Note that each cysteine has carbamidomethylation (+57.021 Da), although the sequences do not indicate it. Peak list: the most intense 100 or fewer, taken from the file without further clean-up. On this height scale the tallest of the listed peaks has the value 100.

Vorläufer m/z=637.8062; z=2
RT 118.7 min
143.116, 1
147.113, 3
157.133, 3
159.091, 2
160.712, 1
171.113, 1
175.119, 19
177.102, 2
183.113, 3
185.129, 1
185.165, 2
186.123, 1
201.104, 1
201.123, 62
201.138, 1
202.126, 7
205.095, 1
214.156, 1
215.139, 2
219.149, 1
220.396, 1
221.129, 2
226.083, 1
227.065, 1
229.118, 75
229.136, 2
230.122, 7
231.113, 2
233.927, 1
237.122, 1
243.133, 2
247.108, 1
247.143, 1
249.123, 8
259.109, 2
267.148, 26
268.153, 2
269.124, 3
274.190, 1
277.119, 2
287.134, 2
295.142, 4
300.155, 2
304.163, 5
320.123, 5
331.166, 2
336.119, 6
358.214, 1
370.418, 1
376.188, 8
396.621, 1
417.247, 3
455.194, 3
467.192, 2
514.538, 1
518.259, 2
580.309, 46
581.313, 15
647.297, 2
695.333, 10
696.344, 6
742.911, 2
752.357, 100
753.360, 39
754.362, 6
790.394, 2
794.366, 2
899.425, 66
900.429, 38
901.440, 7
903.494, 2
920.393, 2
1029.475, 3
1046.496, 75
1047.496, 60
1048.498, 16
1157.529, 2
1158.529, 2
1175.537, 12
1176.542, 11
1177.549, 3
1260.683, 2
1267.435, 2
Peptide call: VEFFGDYIER
Est. probability: 0.99
Modifications: none
Molecular formula: C60H83N13O18
Error: -0.0 ppm
Intensity explained: 91%
Bonds covered: 9 of 9
From protein: UvrABC system protein B (uvrB, Q6MKS1)
Residues: 272-281
Fragment ions:
- 175.119: y(1)
- 304.163: y(2)
- 417.247: y(3)
- 580.309: y(4)
- 695.333: y(5)
- 752.357: y(6)
- 899.425: y(7)
- 1046.496: y(8)
- 1175.537: y(9)
- 229.118: b(2)
- 376.188: b(3)
- 287.134: y(2)-NH3
- 1029.475: y(8)-NH3
- 1157.529: y(9)-H2O
- 201.123: a(2)
- 177.102: internal-FG-CO
- 205.095: internal-FG
- 215.139: internal-IE-CO
- 243.133: internal-IE
- 249.123: internal-EF-CO
- 259.109: internal-EF-H2O
- 267.148: internal-FF-CO
- 277.119: internal-EF
- 295.142: internal-FF
- 320.123: internal-FGD
- 336.119: internal-GDY
- 467.192: internal-FFGD
- 202.126: a(2) 13C
- 230.122: b(2) 13C
- 268.153: internal-FF-CO 13C
- 581.313: y(4) 13C
- 753.360: y(6) 13C
- 754.362: y(6) 13C2
- 900.429: y(7) 13C
- 901.440: y(7) 13C2
- 1047.496: y(8) 13C
- 1048.498: y(8) 13C2
- 1158.529: y(9)-H2O 13C
- 1176.542: y(9) 13C
- 1177.549: y(9) 13C2

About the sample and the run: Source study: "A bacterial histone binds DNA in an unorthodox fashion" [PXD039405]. Proteins were subjected to digestion with trypsin. Fragmentation was done with HCD.